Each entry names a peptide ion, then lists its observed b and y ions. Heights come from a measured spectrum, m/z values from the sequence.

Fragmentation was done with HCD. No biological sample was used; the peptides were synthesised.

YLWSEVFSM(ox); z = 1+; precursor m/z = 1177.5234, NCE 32
166.053 387 y1
253.085 999 y2
277.155 490 b2
400.154 606 y3
463.234 526 b3
499.222 151 y4
550.266 282 b4
679.309 405 b5
778.377 334 b6

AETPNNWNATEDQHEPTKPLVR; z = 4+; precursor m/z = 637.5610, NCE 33
175.119 164 y1
201.087 999 b2
242.666 168 y4++
274.187 31 y2
302.135 224 b3
306.713 28 y5++
387.271 44 y3
405.763 104 y7++
483.588 35 y12+++
484.324 585 y4
513.230 24 b5
517.271 100 y13+++
538.814 162 y9++
540.950 29 y14+++
602.844 142 y10++
612.419 44 y5
627.273 45 b6
660.357 283 y11++
713.467 31 y6
717.019 28 y18+++
724.878 396 y12++
749.370 402 y19+++
775.402 565 y13++
783.052 125 y20+++
810.520 842 y7
810.921 400 y14++
813.353 30 b7
867.942 386 y15++
939.562 166 y8
960.982 129 y16++
1018.003 134 y17++
1075.025 68 y18++
1076.621 54 y9

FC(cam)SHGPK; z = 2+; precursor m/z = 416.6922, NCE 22
147.113 170 y1
301.187 171 y3
308.106 340 b2
343.158 190 y6++
525.278 999 y5
685.309 698 y6

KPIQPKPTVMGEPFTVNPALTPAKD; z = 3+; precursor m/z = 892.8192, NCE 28
134.045 92 y1
226.155 193 b2
262.140 216 y2
339.239 151 b3
430.230 883 y4
467.298 236 b4
495.311 95 b9++
531.277 461 y5
560.831 157 b10++
644.361 128 y6
653.863 810 b12++
685.869 999 y13++
692.445 116 b6
702.389 263 b13++
775.924 165 b14++
812.451 659 y8
826.447 543 b15++
875.982 215 b16++
926.494 544 y9
933.003 431 b17++
989.614 121 b9
1017.048 110 b19++
1025.563 260 y10
1073.590 201 b20++
1124.114 136 b21++
1126.610 247 y11
1273.679 118 y12
1306.719 530 b12
1370.731 450 y13

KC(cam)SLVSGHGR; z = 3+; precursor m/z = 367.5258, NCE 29
175.119 366 y1
185.103 310 y3++
232.140 234 y2
257.130 162 y5++
369.199 181 y3
376.165 49 b3
426.221 324 y4
489.249 239 b4
513.253 999 y5
612.321 269 y6
725.405 72 y7

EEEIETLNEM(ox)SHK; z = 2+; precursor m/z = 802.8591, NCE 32
147.113 50 y1
259.092 727 b2
284.172 164 y2
371.204 234 y3
388.135 959 b3
488.232 67 y8++
501.219 110 b4
518.239 162 y4
552.753 102 y9++
609.295 138 y10++
630.262 64 b5
647.282 169 y5
673.816 90 y11++
731.309 41 b6
761.325 637 y6
874.409 453 y7
958.436 72 b8
975.456 909 y8
1087.479 103 b9
1104.499 999 y9
1217.583 349 y10
1346.626 142 y11